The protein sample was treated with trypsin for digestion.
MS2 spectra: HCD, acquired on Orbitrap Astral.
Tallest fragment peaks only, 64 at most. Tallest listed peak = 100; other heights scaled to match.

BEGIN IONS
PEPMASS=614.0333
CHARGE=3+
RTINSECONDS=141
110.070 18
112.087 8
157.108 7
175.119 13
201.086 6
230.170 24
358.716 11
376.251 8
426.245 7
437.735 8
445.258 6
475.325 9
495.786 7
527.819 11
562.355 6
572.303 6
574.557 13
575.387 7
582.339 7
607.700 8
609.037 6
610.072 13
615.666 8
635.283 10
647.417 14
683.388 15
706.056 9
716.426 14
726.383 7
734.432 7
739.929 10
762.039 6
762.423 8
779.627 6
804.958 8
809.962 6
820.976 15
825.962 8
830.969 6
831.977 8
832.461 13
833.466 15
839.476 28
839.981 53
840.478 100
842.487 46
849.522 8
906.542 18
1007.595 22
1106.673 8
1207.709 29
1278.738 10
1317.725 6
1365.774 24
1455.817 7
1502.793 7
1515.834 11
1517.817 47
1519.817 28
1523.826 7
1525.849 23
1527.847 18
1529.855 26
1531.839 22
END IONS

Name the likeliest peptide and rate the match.
(+304.21)-GLSATVTGGQK(+304.21)GR
Assignment confidence: confident

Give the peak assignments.
y1 175.119, y5 849.522, y6 906.542, y7 1007.595, y8 1106.673, y9 1207.709, y10 1278.738, y11 1365.774, y11 2+ 683.388, y12 2+ 739.929, b2 475.325, b3 562.355, b5 734.432, y1-H2O 157.108, y3-NH3 647.417, y6-NH3 2+ 445.258, y7-NH3 2+ 495.786, b5-H2O 716.426, immonium R-NH3 112.087

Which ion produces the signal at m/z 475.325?
What appears at m/z 475.325 is b2, namely the first 2 residues (GL), charge 1+.

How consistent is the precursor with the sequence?
By calculation the m/z is 614.0347, which means an error of -2.3 ppm.

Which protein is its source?
Myelin proteolipid protein (PLP1, P60201), residues 112 to 124.

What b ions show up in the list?
b2, b3 and b5.